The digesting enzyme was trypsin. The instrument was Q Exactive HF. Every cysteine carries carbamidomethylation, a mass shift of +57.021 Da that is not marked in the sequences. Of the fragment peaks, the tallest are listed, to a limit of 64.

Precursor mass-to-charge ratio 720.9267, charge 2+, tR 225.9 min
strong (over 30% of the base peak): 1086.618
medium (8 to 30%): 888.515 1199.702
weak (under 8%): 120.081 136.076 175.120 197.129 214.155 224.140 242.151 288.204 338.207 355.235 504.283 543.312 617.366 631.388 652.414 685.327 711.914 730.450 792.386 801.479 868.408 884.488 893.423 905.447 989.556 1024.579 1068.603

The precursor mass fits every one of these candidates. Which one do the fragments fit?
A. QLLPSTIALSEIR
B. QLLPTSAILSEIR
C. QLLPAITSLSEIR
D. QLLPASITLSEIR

The answer is B. Matched b and y ion counts: 10 for A, 12 for B, 9 for C and 9 for D.

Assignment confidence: 0.99
Fragment ions: 175.12 -> y1, 214.16 -> a2, 224.14 -> b2-H2O, 242.15 -> b2, 288.20 -> y2, 338.21 -> b3-NH3, 355.24 -> b3, 504.28 -> y4, 617.37 -> y5, 711.91 -> parent-H2O++, 730.45 -> y6, 801.48 -> y7, 888.52 -> y8, 989.56 -> y9, 1068.60 -> y10-H2O, 1086.62 -> y10, 1199.70 -> y11